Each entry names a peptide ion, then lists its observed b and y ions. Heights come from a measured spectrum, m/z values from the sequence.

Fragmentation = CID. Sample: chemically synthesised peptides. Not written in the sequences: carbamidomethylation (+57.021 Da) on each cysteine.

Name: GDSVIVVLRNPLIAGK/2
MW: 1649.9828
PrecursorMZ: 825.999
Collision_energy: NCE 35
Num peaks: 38
260.088 1 b3
275.171 15 y3
359.156 3 b4
388.255 10 y4
470.285 1 b9²⁺
472.240 5 b5
491.314 1 y9²⁺
501.340 2 y5
527.306 2 b10²⁺
540.848 2 y10²⁺
571.309 5 b6
575.833 4 b11²⁺
590.382 7 y11²⁺
598.392 21 y6
632.375 6 b12²⁺
646.924 11 y12²⁺
670.377 4 b7
688.917 4 b13²⁺
696.458 6 y13²⁺
712.435 17 y7
724.435 4 b14²⁺
739.974 100 y14²⁺
783.461 4 b8
797.488 7 y15²⁺
868.536 23 y8
939.562 24 b9
981.620 27 y9
1053.605 35 b10
1080.689 32 y10
1150.658 2 b11
1179.757 25 y11
1263.742 27 b12
1292.841 10 y12
1376.826 54 b13
1391.910 1 y13
1447.863 28 b14
1478.942 1 y14
1504.885 10 b15

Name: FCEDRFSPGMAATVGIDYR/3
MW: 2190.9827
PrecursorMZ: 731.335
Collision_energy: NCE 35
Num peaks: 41
227.108 1 y3²⁺
308.106 3 b2
312.161 3 y5²⁺
338.182 30 y2
412.219 1 y7²⁺
428.176 4 b6²⁺
437.149 3 b3
453.209 11 y3
483.256 2 y9²⁺
520.219 3 b8²⁺
552.176 3 b4
566.293 17 y4
577.287 7 y11²⁺
614.250 32 b10²⁺
623.315 100 y5
649.768 43 b11²⁺
669.330 12 y13²⁺
685.287 53 b12²⁺
708.277 7 b5
722.383 72 y6
735.811 2 b13²⁺
785.345 44 b14²⁺
813.856 29 b15²⁺
820.914 2 y15²⁺
823.431 32 y7
855.345 4 b6
870.398 13 b16²⁺
878.428 3 y16²⁺
894.468 19 y8
927.911 13 b17²⁺
942.377 23 b7
965.505 14 y9
1022.964 4 y18²⁺
1039.430 5 b8
1096.452 3 b9
1096.546 3 y10
1153.567 1 y11
1227.492 4 b10
1250.620 1 y12
1298.529 3 b11
1369.566 1 b12

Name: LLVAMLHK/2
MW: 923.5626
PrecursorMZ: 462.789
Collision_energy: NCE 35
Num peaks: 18
147.113 2 y1
227.175 32 b2
264.652 1 y4²⁺
284.172 4 y2
300.170 1 y5²⁺
326.244 7 b3
349.705 19 y6²⁺
389.736 1 b7²⁺
397.256 7 y3
397.281 7 b4
406.247 14 y7²⁺
528.296 12 y4
528.321 12 b5
599.333 39 y5
641.405 2 b6
698.402 100 y6
778.464 8 b7
811.486 5 y7

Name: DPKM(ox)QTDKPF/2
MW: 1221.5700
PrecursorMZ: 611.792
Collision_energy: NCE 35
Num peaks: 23
213.087 1 b2
263.139 6 y2
304.158 1 y5²⁺
341.182 1 b3
359.165 1 b6²⁺
368.187 1 y6²⁺
391.234 3 y3
416.679 1 b7²⁺
441.705 1 y7²⁺
480.726 1 b8²⁺
488.217 1 b4
505.752 8 y8²⁺
506.261 8 y4
554.279 100 y9²⁺
607.309 1 y5
616.276 1 b5
717.324 3 b6
735.367 1 y6
832.351 2 b7
882.403 3 y7
960.445 3 b8
1010.498 1 y8
1057.498 1 b9

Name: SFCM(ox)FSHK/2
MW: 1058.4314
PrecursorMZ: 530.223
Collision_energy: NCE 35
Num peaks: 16
235.108 18 b2
284.172 8 y2
333.157 2 y5²⁺
371.204 18 y3
395.138 24 b3
413.173 80 y6²⁺
457.170 1 b7²⁺
486.707 29 y7²⁺
518.272 31 y4
542.174 4 b4
665.308 35 y5
689.242 4 b5
776.274 4 b6
825.338 100 y6
913.333 22 b7
972.407 1 y7

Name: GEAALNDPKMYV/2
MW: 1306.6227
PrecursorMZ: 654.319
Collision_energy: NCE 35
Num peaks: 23
187.071 1 b2
258.108 16 b3
281.150 11 y2
329.146 9 b4
412.190 7 y3
442.230 13 b5
490.250 14 y8²⁺
514.247 3 b10²⁺
540.285 5 y4
556.273 5 b6
561.287 14 y10²⁺
595.779 100 b11²⁺
625.808 23 y11²⁺
637.338 60 y5
671.299 11 b7
752.365 9 y6
866.408 27 y7
896.447 3 b9
979.492 11 y8
1027.488 18 b10
1050.529 16 y9
1121.566 1 y10
1190.551 10 b11

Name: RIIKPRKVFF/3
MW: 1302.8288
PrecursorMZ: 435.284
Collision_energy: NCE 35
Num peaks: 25
166.086 25 y1
192.142 1 b3²⁺
256.189 1 b4²⁺
270.192 2 b2
304.716 1 b5²⁺
313.155 12 y2
383.277 14 b3
397.240 6 y6²⁺
412.223 2 y3
446.814 6 b7²⁺
461.287 1 y7²⁺
496.348 40 b8²⁺
511.371 7 b4
517.829 4 y8²⁺
540.318 4 y4
569.882 100 b9²⁺
574.371 4 y9²⁺
608.424 1 b5
696.419 1 y5
764.525 1 b6
793.472 5 y6
921.567 1 y7
991.689 1 b8
1034.651 1 y8
1147.735 1 y9

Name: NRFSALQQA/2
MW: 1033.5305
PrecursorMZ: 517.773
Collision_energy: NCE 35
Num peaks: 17
218.114 15 y2
271.151 10 b2
345.190 3 b6²⁺
346.172 16 y3
409.219 21 b7²⁺
418.220 7 b3
459.256 16 y4
460.751 3 y8²⁺
473.249 100 b8²⁺
505.252 9 b4
530.293 5 y5
576.289 17 b5
617.325 2 y6
689.373 43 b6
764.394 10 y7
817.432 46 b7
945.490 1 b8

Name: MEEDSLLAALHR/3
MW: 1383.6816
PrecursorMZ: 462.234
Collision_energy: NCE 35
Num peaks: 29
156.593 1 y2²⁺
175.119 2 y1
213.135 1 y3²⁺
248.653 2 y4²⁺
261.090 13 b2
284.172 5 y5²⁺
312.178 5 y2
340.714 4 y6²⁺
390.133 2 b3
397.256 1 y7²⁺
425.262 8 y3
440.772 4 y8²⁺
496.299 11 y4
498.285 9 y9²⁺
505.160 1 b4
562.807 100 y10²⁺
567.336 15 y5
592.192 1 b5
605.792 2 b11²⁺
627.328 100 y11²⁺
680.420 3 y6
705.276 6 b6
793.504 1 y7
818.360 4 b7
880.536 1 y8
889.397 1 b8
960.434 1 b9
995.563 1 y9
1073.518 1 b10

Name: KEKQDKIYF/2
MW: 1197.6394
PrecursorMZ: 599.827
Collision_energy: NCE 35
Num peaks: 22
258.145 2 b2
315.166 1 b5²⁺
329.150 25 y2
343.181 1 y5²⁺
379.214 2 b6²⁺
386.240 3 b3
407.211 1 y6²⁺
435.756 8 b7²⁺
442.234 1 y3
471.258 2 y7²⁺
514.298 1 b4
517.287 100 b8²⁺
535.779 5 y8²⁺
570.329 10 y4
629.325 10 b5
685.356 3 y5
757.420 12 b6
813.414 3 y6
870.504 32 b7
941.509 9 y7
1033.568 2 b8
1070.552 7 y8

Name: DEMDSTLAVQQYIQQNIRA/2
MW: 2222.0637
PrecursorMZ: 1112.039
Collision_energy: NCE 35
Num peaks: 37
359.240 4 y3
376.117 1 b3
473.283 17 y4
491.144 6 b4
567.307 3 y9²⁺
578.176 4 b5
601.342 29 y5
631.336 2 y10²⁺
679.224 11 b6
716.389 5 y12²⁺
729.400 72 y6
792.308 16 b7
823.455 4 y14²⁺
842.484 33 y7
863.345 24 b8
924.484 10 y16²⁺
962.414 43 b9
990.004 13 y17²⁺
1005.548 64 y8
1067.515 80 b18²⁺
1090.472 44 b10
1133.606 38 y9
1218.531 11 b11
1261.665 100 y10
1360.733 41 y11
1381.594 17 b12
1431.770 50 y12
1494.678 30 b13
1544.854 12 y13
1622.737 15 b14
1645.902 4 y14
1732.934 4 y15
1750.795 15 b15
1847.961 1 y16
1864.838 4 b16
1977.922 21 b17
1979.001 8 y17

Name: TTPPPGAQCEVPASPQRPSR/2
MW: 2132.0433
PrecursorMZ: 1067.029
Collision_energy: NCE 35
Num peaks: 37
359.204 2 y3
494.261 1 b5
515.305 1 y4
547.807 1 y10²⁺
551.282 1 b6
612.328 1 y11²⁺
622.320 1 b7
643.363 1 y5
692.344 1 y12²⁺
740.416 4 y6
750.378 1 b8
756.373 1 y13²⁺
791.891 3 y14²⁺
820.402 2 y15²⁺
827.448 3 y7
868.928 5 y16²⁺
887.931 14 b17²⁺
898.485 1 y8
910.409 1 b9
936.457 24 b18²⁺
965.981 100 y18²⁺
979.973 6 b19²⁺
995.538 11 y9
1039.451 9 b10
1094.607 13 y10
1138.520 2 b11
1223.649 2 y11
1235.573 1 b12
1306.610 1 b13
1383.680 2 y12
1618.753 1 b16
1736.850 1 y16
1774.854 3 b17
1833.902 2 y17
1871.907 1 b18
1930.955 1 y18
1958.939 1 b19

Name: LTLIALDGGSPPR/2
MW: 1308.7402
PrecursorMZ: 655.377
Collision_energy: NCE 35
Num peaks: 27
215.139 1 b2
272.172 4 y2
328.223 6 b3
343.167 1 y7²⁺
369.224 100 y3
435.227 1 y9²⁺
441.307 9 b4
456.257 16 y4
491.769 2 y10²⁺
512.344 13 b5
513.278 12 y5
548.311 13 y11²⁺
570.299 23 y6
598.835 2 y12²⁺
625.428 17 b6
685.326 27 y7
740.455 18 b7
797.477 5 b8
798.410 25 y8
854.498 11 b9
869.448 34 y9
941.530 80 b10
982.532 8 y10
1038.583 1 b11
1095.616 3 y11
1135.636 1 b12
1196.663 1 y12

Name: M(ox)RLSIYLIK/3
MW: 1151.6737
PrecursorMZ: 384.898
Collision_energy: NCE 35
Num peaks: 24
147.113 8 y1
152.576 2 b2²⁺
187.144 5 y3²⁺
209.118 4 b3²⁺
252.634 10 b4²⁺
260.197 19 y2
268.676 82 y4²⁺
304.144 5 b2
309.176 12 b5²⁺
325.218 26 y5²⁺
373.281 75 y3
390.707 5 b6²⁺
417.228 8 b3
425.276 7 y7²⁺
447.249 15 b7²⁺
503.326 14 y8²⁺
503.791 14 b8²⁺
504.260 41 b4
536.344 100 y4
617.344 35 b5
649.428 8 y5
736.460 1 y6
780.407 4 b6
893.491 1 b7